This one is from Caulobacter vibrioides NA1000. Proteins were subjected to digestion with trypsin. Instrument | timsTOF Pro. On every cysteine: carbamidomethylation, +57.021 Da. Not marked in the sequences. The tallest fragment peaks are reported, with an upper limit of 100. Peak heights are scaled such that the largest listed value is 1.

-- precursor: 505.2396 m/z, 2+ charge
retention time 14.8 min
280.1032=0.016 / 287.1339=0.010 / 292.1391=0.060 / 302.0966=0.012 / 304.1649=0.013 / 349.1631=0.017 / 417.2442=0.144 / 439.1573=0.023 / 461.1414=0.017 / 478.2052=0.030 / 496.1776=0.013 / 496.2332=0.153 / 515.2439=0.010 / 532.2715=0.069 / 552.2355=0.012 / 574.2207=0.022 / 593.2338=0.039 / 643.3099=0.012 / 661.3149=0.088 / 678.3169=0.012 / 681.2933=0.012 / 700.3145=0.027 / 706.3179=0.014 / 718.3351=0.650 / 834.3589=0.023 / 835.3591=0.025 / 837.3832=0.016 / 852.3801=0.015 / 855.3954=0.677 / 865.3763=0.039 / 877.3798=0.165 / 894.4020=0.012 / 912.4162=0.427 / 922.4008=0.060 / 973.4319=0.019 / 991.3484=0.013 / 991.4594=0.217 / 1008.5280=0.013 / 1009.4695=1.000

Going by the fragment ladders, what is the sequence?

Neutral mass 1008.465 Da (precursor m/z 505.2396, 2+).

y ladder as read from the C-terminus, with water plus a proton (19.018) as the base:
y2 304.1649: +285.1471 = a gap that fits E + R, or V + W (order open)
y3 417.2442: +113.0793 = L/I
y4 532.2715: +115.0273 = D
y5 661.3149: +129.0434 = E
y6 718.3351: +57.0202 = G
y7 855.3954: +137.0603 = H
y8 912.4162: +57.0208 = G
Last y -> MH+ (whole peptide): 97.06 = P

b series | from N-terminus | start H+ (1.007):
b ion 292.1391: +291.1318 = a gap that fits Q + Y (order open)
b ion 349.1631: +57.0240 = G
b ion 478.2052: +129.0421 = E
b ion 593.2338: +115.0286 = D
b ion 706.3179: +113.0841 = L/I
b ion 835.3591: +129.0412 = E
Spacing between the final b ion and MH+ minus water: 156.10 = R

The matched peptide is PGHGEDLER, calculated mass 1008.462 Da. The masses do not tell L from I, so that choice is not read from the ladders.

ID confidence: firm, 99%
Annotated peaks:
- 1009.4695: prec
- 855.3954: y7
- 718.3351: y6
- 912.4162: y8
- 496.2332: prec-H2O++
- 417.2442: y3
- 661.3149: y5
- 532.2715: y4
- 292.1391: b3
- 593.2338: b6
- 478.2052: b5
- 835.3591: b8
- 439.1573: int. HGED
- 349.1631: b4
- 837.3832: y7-H2O
- 706.3179: b7
- 304.1649: y2
- 302.0966: int. GED
- 894.4020: y8-H2O
- 643.3099: y5-H2O
- 678.3169: a7
- 515.2439: y4-NH3
- 287.1339: y2-NH3